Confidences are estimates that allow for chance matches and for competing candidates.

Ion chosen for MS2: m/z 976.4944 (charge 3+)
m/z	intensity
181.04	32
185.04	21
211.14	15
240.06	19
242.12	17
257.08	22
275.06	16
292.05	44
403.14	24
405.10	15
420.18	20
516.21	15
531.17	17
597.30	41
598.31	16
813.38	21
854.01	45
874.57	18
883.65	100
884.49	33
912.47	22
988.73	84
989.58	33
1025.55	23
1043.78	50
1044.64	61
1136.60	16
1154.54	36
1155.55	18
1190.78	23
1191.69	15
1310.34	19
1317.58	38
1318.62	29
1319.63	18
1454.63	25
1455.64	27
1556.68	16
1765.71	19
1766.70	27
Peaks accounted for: y1 (185.04), y5 (597.30), y7 (813.38), y8 (912.47), y9 (1025.55), y10 (1154.54), y11 (1317.58), y12 (1454.63), y15 (1765.71), y15²⁺ (883.65), y17²⁺ (988.73), y20²⁺ (1190.78), b2 (292.05), b3 (420.18), y10-H2O (1136.60), y15-H2O²⁺ (874.57), b2-NH3 (275.06), b3-NH3 (403.14), b4-NH3 (531.17), b12-H2O (1455.64), y5 iso1 (598.31), y10 iso1 (1155.55)
Possible peptides:
* YQQQYLQPLPLTHYELVTDAFGHR(+10) (confidence 99%)
PTMs: a heavy SILAC label on R24; Calculated mass: 2926.4641 Da; Mass error: -0.9 ppm; Explained intensity: 58%; Cleavages seen: 13 of 23; Organism: Homo sapiens; Observed mass: 2926.461 Da; Stretches of unproven order: Y1-Q2, Y5-Q7, P8-L9, P10-T12, T18-D19, A20-H23

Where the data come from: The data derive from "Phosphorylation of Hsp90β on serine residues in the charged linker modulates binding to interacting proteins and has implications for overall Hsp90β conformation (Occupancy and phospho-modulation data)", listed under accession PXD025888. This one is from Homo sapiens. Spectra were acquired on Orbitrap Fusion. Fragment tolerance: 0.5 m/z.